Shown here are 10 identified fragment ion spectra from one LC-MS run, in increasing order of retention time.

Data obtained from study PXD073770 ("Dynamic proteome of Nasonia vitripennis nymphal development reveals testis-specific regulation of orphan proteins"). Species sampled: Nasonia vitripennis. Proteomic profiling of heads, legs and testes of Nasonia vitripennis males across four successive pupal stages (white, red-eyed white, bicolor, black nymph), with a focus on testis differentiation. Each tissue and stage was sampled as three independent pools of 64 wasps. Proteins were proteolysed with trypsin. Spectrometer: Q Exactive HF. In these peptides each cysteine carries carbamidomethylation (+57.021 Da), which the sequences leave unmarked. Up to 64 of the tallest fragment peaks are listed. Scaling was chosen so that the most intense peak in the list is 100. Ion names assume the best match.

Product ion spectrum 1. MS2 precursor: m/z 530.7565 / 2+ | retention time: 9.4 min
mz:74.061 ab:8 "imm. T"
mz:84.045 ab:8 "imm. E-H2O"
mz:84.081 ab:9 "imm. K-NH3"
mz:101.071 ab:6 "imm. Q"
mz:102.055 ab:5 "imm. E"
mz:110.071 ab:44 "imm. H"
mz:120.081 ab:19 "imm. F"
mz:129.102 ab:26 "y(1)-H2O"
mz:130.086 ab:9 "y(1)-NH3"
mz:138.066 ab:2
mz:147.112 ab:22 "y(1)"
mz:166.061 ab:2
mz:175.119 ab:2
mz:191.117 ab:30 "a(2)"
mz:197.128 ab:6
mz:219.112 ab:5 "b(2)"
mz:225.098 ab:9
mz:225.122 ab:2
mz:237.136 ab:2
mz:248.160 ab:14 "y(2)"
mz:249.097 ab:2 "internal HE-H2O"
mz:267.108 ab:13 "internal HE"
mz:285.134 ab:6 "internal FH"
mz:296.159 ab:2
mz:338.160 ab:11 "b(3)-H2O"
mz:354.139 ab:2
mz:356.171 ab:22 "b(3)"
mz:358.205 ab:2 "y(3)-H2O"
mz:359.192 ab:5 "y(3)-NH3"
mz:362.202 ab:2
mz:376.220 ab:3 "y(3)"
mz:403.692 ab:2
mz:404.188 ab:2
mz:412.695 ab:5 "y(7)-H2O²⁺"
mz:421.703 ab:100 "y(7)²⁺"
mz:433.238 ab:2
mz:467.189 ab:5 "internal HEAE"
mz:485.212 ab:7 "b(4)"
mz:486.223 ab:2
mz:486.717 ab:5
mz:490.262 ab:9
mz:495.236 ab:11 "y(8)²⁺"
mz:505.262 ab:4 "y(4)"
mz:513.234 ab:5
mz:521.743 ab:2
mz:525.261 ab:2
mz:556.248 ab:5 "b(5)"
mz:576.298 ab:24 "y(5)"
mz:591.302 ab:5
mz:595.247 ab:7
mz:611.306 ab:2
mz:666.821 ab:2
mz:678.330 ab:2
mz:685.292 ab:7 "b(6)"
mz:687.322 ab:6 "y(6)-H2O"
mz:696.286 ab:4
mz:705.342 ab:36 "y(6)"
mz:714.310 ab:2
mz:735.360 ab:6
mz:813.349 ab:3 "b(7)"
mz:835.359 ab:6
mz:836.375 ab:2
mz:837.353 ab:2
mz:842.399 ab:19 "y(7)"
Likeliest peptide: AFHEAEQTK
Confidence: 99%
Chemical formula: C46H69N13O16; Precursor error: -0.1 ppm; Matched intensity: 83%; Backbone bonds with an ion: 8 of 8; Species: Nasonia vitripennis; Order taken from the database: none
Likely also present: QLEKEQTGSTGASGAK, 3+, precursor 531.27. Ions: 362.202 -> y(4) | 433.238 -> y(5) | 490.262 -> y(6) | 735.360 -> y(9)

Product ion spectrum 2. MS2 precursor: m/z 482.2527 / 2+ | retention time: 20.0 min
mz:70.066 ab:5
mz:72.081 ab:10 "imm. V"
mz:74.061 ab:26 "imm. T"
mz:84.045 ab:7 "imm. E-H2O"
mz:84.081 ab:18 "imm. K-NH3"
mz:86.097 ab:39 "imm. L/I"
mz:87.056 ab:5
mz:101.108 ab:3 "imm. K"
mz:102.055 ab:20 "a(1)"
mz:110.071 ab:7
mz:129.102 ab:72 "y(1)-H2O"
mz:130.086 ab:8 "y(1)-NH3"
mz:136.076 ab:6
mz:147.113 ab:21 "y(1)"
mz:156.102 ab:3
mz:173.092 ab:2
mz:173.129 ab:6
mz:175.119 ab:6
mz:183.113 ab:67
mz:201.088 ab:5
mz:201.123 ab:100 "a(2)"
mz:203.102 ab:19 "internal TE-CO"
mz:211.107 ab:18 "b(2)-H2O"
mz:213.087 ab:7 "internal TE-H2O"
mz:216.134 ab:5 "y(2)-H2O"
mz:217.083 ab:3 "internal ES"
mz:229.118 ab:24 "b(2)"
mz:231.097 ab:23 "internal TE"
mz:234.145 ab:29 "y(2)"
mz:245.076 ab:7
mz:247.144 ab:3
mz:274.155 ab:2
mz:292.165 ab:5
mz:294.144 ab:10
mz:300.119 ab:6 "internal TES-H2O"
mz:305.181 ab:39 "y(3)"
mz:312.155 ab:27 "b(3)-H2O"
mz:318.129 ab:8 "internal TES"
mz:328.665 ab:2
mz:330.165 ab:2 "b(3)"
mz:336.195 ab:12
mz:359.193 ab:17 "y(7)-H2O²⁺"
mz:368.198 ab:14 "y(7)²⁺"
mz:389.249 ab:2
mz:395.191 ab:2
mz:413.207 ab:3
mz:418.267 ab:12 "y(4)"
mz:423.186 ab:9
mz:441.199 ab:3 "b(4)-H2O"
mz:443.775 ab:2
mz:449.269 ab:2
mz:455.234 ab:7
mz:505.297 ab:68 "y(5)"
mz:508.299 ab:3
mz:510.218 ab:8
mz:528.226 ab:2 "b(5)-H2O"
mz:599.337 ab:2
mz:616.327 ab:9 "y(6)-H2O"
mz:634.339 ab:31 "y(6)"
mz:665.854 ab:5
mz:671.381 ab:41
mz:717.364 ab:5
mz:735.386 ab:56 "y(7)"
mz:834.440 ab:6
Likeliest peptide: EVTESIASK
Confidence: 99%
Chemical formula: C40H70N10O17; Precursor error: -1.2 ppm; Matched intensity: 75%; Backbone bonds with an ion: 7 of 8; Order taken from the database: E1-V2

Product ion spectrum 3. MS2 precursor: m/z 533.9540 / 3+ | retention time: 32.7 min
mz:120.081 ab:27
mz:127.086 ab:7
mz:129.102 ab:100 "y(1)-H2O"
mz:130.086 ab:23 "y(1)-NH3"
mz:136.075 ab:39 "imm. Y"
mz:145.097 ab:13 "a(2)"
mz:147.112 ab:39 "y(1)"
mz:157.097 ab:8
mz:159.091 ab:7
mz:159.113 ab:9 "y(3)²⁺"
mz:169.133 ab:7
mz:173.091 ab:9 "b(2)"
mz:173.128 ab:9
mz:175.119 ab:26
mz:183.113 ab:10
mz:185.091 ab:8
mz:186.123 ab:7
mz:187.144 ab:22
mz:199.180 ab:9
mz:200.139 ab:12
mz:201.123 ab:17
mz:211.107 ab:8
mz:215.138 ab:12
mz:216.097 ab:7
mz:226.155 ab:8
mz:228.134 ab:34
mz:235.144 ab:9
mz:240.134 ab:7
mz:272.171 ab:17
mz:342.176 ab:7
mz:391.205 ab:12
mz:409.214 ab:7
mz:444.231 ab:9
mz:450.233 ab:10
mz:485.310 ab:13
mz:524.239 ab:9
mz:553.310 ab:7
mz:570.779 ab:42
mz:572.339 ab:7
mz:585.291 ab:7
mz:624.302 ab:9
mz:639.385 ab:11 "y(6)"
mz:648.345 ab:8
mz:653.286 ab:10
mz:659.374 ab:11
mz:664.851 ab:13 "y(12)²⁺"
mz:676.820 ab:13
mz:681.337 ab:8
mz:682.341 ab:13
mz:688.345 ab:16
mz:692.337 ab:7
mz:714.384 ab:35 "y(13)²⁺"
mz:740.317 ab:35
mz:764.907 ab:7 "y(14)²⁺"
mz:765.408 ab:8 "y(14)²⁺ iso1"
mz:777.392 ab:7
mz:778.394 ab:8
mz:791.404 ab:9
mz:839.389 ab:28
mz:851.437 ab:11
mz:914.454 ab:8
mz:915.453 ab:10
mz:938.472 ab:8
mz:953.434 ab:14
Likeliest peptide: ATVDRPYASPPQGLK
Confidence: 90%
Chemical formula: C71H114N20O22; Precursor error: -0.9 ppm; Matched intensity: 32%; Backbone bonds with an ion: 6 of 14; Order taken from the database: D4-S9, P10-Q12, G13-L14

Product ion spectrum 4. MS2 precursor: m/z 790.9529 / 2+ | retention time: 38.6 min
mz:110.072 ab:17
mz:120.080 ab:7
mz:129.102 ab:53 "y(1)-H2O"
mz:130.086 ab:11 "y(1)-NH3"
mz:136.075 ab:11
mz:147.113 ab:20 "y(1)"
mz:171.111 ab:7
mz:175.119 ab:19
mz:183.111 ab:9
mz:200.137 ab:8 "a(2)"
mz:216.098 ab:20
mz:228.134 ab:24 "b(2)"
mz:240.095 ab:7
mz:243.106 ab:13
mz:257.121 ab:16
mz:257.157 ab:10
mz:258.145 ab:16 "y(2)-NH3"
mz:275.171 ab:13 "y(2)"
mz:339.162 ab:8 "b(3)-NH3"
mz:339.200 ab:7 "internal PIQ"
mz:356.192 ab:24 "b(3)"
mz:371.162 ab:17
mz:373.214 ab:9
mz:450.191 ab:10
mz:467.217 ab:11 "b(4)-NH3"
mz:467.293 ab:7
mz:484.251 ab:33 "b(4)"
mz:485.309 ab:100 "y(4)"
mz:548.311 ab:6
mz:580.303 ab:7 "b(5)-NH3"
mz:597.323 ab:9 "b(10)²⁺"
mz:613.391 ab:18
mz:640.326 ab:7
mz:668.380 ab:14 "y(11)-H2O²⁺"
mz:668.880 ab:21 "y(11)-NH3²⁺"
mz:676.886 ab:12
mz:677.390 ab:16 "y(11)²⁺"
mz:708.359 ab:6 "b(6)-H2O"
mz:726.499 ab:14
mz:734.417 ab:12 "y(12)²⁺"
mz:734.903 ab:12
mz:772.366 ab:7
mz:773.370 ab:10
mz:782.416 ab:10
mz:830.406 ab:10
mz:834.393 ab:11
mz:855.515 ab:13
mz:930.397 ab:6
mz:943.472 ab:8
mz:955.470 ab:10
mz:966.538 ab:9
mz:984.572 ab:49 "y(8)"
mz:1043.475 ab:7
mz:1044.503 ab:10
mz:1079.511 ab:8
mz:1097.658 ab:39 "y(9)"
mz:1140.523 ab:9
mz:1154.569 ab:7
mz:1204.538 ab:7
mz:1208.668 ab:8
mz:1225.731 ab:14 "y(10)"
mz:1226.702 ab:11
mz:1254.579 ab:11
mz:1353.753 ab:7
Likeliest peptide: INQQIEELKPIQK
Confidence: 99%
Chemical formula: C70H121N19O22; Precursor error: -1.3 ppm; Matched intensity: 55%; Backbone bonds with an ion: 9 of 12; Species: Nasonia vitripennis; Order taken from the database: E6-K9

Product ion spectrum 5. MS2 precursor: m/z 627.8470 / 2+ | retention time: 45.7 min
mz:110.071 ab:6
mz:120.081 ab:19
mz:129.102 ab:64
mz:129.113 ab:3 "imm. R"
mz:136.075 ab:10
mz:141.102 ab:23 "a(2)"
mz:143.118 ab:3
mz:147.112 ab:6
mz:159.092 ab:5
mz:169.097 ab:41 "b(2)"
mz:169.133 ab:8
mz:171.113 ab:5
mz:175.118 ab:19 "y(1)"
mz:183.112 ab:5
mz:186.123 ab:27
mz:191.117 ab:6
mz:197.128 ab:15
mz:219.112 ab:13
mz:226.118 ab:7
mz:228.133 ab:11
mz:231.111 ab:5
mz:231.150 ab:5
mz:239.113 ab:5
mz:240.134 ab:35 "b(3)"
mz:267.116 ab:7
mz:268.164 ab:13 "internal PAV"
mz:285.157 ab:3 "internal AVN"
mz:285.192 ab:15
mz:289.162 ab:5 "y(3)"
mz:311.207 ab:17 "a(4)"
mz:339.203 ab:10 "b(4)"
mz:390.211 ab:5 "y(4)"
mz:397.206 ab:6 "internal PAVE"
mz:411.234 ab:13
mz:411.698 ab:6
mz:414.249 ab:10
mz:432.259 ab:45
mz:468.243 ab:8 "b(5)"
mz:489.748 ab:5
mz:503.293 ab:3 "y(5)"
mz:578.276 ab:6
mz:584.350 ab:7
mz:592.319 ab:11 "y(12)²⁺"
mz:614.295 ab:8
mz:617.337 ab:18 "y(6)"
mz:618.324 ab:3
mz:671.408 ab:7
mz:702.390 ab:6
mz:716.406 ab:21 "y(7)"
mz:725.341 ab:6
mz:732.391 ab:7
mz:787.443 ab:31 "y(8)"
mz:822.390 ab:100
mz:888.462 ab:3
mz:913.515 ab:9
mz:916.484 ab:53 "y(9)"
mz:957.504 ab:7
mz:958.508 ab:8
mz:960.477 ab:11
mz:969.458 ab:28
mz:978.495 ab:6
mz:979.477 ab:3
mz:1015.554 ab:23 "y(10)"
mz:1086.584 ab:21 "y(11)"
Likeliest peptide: APAVEAVNLTGGR
Confidence: 90%
Chemical formula: C53H91N17O18; Precursor error: +5.3 ppm; Matched intensity: 40%; Backbone bonds with an ion: 11 of 12; Species: Nasonia vitripennis; Order taken from the database: none
Likely also present: VGKFPFMANSR, 2+, precursor 627.33. Ions: 285.192 -> b(3) | 432.259 -> b(4) | 725.341 -> y(6) | 822.390 -> y(7) | 969.458 -> y(8)

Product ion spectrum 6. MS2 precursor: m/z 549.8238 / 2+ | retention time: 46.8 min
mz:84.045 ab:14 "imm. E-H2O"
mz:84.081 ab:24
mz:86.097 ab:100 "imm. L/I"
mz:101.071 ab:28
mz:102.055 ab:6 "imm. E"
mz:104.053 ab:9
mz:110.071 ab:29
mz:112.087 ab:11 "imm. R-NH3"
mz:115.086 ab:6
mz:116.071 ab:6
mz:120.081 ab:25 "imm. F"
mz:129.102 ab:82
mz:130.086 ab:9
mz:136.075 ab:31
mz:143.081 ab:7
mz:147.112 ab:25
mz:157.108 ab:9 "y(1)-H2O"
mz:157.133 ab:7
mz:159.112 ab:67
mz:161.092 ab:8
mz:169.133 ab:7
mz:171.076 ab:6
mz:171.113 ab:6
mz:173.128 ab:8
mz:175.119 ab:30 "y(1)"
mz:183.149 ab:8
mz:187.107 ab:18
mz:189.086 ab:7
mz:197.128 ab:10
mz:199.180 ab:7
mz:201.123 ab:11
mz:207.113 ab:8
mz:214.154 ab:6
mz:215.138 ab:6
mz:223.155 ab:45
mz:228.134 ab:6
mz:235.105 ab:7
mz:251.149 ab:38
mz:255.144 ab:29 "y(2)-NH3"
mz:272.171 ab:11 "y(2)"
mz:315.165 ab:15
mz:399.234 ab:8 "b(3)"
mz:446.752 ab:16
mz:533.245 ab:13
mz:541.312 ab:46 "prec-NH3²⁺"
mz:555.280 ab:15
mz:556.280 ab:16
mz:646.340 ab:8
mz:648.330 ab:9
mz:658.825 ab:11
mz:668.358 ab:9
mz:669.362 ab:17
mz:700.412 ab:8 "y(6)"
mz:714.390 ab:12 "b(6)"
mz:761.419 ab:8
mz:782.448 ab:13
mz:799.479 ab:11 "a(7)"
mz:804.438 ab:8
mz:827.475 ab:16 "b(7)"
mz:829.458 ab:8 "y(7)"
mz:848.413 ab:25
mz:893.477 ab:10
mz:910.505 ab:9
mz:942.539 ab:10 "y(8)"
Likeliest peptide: RIEAPFIPR
Confidence: 99%
Chemical formula: C51H83N15O12; Precursor error: -1.4 ppm; Matched intensity: 32%; Backbone bonds with an ion: 6 of 8; Order taken from the database: A4-F6

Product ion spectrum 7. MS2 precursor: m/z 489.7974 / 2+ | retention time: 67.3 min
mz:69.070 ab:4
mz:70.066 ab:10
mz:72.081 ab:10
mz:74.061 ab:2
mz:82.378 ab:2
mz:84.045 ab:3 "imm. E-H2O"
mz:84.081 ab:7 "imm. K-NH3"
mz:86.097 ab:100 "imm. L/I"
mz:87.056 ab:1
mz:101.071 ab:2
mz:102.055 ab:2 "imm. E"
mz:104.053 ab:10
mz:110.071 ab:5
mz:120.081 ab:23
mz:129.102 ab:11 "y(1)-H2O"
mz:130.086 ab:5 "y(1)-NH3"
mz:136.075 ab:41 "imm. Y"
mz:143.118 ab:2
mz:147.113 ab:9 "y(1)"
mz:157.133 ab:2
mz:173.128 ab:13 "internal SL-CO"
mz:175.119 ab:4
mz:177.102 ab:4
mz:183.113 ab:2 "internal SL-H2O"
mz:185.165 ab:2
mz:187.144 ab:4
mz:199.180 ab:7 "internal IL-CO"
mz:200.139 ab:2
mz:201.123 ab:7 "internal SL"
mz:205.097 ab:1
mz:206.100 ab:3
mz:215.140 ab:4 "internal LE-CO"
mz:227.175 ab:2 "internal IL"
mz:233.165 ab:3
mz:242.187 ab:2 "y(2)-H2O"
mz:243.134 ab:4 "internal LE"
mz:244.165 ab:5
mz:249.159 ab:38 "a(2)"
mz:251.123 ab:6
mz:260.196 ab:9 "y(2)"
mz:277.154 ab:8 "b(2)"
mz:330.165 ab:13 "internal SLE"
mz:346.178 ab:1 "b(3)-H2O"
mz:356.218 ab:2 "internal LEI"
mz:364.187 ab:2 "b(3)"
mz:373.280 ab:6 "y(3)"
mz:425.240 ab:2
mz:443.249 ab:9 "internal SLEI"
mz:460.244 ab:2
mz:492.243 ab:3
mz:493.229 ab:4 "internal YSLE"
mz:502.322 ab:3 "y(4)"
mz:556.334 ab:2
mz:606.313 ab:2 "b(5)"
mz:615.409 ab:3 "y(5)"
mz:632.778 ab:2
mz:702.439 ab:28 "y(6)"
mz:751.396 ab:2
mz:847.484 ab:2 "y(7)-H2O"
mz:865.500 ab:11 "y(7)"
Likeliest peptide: IYSLEILK
Confidence: 99%
Chemical formula: C47H79N9O13; Precursor error: +0.5 ppm; Matched intensity: 75%; Backbone bonds with an ion: 7 of 7; Species: Nasonia vitripennis; Order taken from the database: none

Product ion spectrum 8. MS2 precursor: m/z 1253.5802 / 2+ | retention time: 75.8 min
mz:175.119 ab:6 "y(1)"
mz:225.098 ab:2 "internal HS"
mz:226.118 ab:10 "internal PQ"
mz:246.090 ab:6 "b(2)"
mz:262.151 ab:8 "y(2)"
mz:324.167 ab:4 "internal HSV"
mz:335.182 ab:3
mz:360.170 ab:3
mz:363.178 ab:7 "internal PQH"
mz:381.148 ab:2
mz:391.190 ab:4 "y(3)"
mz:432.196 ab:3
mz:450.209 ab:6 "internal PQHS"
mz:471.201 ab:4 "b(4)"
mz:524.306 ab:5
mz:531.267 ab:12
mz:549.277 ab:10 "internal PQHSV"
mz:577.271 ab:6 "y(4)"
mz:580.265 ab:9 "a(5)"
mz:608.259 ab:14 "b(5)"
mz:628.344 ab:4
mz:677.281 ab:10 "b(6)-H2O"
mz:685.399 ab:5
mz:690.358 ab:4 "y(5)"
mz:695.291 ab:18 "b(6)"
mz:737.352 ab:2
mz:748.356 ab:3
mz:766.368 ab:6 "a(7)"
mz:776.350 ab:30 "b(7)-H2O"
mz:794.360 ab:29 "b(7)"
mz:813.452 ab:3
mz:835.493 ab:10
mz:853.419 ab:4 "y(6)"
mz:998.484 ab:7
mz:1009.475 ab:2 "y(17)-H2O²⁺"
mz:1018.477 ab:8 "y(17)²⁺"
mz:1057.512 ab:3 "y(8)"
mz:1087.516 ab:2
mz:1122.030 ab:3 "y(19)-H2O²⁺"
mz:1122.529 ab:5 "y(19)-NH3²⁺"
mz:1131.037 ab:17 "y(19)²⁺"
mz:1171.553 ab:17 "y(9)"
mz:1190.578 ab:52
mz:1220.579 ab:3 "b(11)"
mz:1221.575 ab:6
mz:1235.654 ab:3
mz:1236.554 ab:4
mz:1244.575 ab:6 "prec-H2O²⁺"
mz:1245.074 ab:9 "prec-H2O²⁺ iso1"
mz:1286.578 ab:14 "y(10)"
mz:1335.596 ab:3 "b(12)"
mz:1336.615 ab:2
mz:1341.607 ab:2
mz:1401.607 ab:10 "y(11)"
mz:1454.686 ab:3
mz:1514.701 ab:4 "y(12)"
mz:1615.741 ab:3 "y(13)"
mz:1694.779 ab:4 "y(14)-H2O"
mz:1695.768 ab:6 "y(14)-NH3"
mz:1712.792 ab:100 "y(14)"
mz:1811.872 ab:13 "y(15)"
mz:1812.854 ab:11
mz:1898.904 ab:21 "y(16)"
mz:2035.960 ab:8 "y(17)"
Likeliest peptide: MNPQHSVPTIDDNGFYLWESR
Confidence: 99%
Chemical formula: C111H160N30O35S; Precursor error: +3.0 ppm; Matched intensity: 75%; Backbone bonds with an ion: 17 of 20; Species: Nasonia vitripennis; Order taken from the database: M1-N2, P3-Q4, G14-F15

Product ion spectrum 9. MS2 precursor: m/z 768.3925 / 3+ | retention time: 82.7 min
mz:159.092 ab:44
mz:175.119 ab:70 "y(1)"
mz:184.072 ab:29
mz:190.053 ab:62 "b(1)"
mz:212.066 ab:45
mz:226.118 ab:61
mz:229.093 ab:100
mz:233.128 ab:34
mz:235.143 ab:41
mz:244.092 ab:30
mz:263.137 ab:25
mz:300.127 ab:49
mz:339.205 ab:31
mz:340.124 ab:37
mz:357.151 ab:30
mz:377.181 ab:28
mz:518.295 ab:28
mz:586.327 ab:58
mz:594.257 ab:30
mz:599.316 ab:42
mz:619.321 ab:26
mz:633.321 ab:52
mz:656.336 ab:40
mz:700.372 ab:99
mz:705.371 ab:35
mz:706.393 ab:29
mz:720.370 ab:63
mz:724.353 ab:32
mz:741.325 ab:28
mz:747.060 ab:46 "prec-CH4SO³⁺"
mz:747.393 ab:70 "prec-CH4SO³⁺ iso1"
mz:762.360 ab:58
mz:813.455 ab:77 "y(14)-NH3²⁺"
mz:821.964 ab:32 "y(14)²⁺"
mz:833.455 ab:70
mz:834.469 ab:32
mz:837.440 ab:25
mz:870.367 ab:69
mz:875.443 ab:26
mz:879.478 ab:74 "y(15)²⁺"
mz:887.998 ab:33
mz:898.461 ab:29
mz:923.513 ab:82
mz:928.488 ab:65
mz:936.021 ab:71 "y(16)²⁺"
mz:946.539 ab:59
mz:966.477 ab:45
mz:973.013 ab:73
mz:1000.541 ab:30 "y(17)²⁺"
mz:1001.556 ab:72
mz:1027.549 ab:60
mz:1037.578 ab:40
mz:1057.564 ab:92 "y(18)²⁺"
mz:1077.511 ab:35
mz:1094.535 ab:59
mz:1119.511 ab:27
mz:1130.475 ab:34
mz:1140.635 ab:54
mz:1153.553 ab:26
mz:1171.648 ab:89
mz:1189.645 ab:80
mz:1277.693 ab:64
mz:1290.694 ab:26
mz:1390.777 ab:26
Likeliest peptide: [+42.0106]-M[+15.9949]NELDTLRQEAETLKNAIR
Confidence: 90%
Chemical formula: C95H163N29O35S; Precursor error: -1.3 ppm; Matched intensity: 20%; Backbone bonds with an ion: 6 of 18; Species: Nasonia vitripennis; Order taken from the database: T6-I18

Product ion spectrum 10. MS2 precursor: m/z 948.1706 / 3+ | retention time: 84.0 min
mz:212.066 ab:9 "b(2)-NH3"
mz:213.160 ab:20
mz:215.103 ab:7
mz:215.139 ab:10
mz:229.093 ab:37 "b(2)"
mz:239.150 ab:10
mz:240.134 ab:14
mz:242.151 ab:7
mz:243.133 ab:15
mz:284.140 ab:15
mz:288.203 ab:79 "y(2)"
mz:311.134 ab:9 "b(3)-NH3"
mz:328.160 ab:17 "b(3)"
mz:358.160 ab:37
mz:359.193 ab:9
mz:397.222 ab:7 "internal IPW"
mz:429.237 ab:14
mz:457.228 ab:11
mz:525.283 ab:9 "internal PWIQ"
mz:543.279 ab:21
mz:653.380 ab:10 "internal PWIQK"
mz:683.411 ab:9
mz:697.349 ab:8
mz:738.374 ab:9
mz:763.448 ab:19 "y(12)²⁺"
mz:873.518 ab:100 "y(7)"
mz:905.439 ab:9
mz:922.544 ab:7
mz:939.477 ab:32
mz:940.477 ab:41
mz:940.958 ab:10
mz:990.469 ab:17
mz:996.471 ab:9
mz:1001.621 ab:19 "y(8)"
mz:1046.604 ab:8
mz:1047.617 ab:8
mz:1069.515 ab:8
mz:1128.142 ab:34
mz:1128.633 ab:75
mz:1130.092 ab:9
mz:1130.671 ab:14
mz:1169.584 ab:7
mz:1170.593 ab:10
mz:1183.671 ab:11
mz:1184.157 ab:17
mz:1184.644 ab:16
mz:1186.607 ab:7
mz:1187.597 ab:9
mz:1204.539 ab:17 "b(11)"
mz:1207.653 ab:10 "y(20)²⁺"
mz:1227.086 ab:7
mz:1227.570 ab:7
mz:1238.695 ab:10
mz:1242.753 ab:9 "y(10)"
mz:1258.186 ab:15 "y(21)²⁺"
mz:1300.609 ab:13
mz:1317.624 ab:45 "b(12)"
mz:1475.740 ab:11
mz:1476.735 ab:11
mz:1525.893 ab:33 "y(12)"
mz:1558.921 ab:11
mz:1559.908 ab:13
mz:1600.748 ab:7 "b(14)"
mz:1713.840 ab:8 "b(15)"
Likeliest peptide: NNVTGEGTHFFIPWIQKPIIFDIR
Confidence: 90%
Chemical formula: C135H200N34O34; Precursor error: -2.3 ppm; Matched intensity: 41%; Backbone bonds with an ion: 10 of 23; Species: Nasonia vitripennis; Order taken from the database: G5-F11, P13-W14, P18-D22, I23-R24